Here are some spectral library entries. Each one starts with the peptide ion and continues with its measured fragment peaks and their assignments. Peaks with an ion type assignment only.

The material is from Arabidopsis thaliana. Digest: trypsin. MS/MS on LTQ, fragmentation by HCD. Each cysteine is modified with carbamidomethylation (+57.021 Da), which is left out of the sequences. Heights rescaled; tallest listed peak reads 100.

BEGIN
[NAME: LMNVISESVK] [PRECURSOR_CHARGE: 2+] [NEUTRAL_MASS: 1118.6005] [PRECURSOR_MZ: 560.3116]
ProductMz|Abund|ion
102.055|10.3|immonium E
104.053|13.9|immonium M
129.102|59.5|y1-H2O
130.086|20.3|y1-NH3
147.113|40.1|y1
217.137|100.0|a2
245.131|30.2|b2
327.202|7.4|internal NVI
359.174|32.0|b3
458.241|8.3|b4
462.255|14.3|y4
549.289|33.7|y5
662.371|50.6|y6
761.444|16.7|y7
858.456|8.5|y8-NH3
875.482|66.7|y8
1006.529|10.8|y9
END
Probability correct: 0.90

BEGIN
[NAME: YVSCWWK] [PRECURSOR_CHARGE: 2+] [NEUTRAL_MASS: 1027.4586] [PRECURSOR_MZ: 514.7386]
ProductMz|Abund|ion
129.102|13.2|y1-H2O
130.086|7.8|y1-NH3
136.076|100.0|immonium Y
147.113|12.7|y1
159.092|9.7|immonium W
235.144|60.4|a2
263.139|5.8|b2
434.149|9.9|internal SCW
519.270|6.1|y3
766.334|29.2|y5
865.401|6.0|y6
END
Probability correct: 0.98